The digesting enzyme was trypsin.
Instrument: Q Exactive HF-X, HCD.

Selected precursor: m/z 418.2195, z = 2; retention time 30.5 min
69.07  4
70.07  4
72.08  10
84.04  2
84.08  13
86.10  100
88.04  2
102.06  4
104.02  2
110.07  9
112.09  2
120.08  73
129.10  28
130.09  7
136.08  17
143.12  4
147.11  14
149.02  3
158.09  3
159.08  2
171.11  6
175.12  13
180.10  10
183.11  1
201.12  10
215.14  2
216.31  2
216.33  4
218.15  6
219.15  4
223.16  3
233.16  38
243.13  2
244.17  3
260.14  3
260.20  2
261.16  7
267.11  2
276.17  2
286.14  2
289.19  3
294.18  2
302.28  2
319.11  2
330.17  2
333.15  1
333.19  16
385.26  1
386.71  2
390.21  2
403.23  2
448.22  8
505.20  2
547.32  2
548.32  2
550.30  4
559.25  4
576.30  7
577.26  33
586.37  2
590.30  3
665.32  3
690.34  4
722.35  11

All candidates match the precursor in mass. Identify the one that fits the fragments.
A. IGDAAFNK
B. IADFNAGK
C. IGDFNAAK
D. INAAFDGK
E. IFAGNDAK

The answer is C.

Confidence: 99%
Fragment annotation:
K-NH3 immonium: 84.08
L/I immonium: 86.10
D immonium: 88.04
F immonium: 120.08
y1-H2O+: 129.10
y1-NH3+: 130.09
a2+: 143.12
y1+: 147.11
b2+: 171.11
y2-NH3+: 201.12
y2+: 218.15
b3+: 286.14
y3+: 289.19
int. FNA: 333.15
y4+: 403.23
y5+: 550.30
y6+: 665.32
y7+: 722.35
Probable second peptide in the scan: FLEDGTR [z=2] - y1+ 175.12, b2+ 261.16, y3+ 333.19, y4+ 448.22, y5+ 577.26, y6+ 690.34